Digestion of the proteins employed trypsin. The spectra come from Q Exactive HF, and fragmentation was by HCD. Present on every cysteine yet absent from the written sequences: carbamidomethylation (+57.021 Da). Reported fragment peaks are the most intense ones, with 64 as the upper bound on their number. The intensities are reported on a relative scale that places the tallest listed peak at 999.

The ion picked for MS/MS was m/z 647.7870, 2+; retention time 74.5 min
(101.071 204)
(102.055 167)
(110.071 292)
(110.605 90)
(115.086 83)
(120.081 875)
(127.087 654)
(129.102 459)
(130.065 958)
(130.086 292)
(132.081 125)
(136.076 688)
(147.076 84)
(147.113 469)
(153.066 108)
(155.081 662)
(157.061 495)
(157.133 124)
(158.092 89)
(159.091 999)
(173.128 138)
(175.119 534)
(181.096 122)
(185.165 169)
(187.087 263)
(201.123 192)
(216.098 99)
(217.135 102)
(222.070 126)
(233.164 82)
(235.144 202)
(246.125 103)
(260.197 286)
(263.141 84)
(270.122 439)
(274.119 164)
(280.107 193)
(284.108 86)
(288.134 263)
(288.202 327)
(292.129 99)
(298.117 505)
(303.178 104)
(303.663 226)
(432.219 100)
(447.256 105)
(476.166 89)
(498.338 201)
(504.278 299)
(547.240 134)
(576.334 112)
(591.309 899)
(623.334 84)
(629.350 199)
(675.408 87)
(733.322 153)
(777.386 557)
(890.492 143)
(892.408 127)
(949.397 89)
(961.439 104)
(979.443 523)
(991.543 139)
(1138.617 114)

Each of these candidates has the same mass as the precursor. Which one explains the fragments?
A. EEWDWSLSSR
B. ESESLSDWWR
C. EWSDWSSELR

EWSDWSSELR, listed as C.

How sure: 0.99
Marked peaks:
102.055,a1
158.092,y1-NH3
159.091,immonium W
175.119,y1
288.134,a2
288.202,y2
298.117,b2-H2O
504.278,y4
591.309,y5
777.386,y6
892.408,y7
961.439,y8-H2O
979.443,y8